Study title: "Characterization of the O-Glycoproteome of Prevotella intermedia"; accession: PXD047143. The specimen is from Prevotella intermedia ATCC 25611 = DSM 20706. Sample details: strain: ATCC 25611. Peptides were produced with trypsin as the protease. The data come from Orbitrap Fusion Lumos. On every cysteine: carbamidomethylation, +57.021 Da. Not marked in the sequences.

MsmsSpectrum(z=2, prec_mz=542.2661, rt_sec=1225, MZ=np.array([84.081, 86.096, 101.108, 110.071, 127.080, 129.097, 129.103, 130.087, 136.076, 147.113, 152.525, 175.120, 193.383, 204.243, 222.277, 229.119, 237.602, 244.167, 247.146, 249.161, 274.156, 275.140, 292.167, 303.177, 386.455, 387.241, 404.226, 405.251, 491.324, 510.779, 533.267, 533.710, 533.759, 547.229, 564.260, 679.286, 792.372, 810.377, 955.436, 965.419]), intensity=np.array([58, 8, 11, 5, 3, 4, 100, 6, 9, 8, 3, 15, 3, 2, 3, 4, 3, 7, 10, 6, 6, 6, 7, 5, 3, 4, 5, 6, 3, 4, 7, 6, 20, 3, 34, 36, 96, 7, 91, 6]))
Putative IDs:
  KYLDCTQR (confident)
Modifications: only the fixed ones
Calculated monoisotopic mass: 1082.5179 Da
Error: -0.2 ppm
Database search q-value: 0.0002
Termini: one end was not made by the enzyme
Order not fixed by the main ion series: none
Peak assignments: 792.372 y6; 955.436 y7; 84.081 imm. K-NH3; 679.286 y5; 564.260 y4; 533.759 precursor-NH3 2+; 175.120 y1; 101.108 a1; 136.076 imm. Y; 86.096 imm. L/I; 533.267 precursor-H2O 2+; 292.167 b2; 274.156 b2-H2O; 405.251 b3; 275.140 b2-NH3; 404.226 y3; 303.177 y2; 387.241 b3-H2O; 229.119 internal LD; 547.229 y4-NH3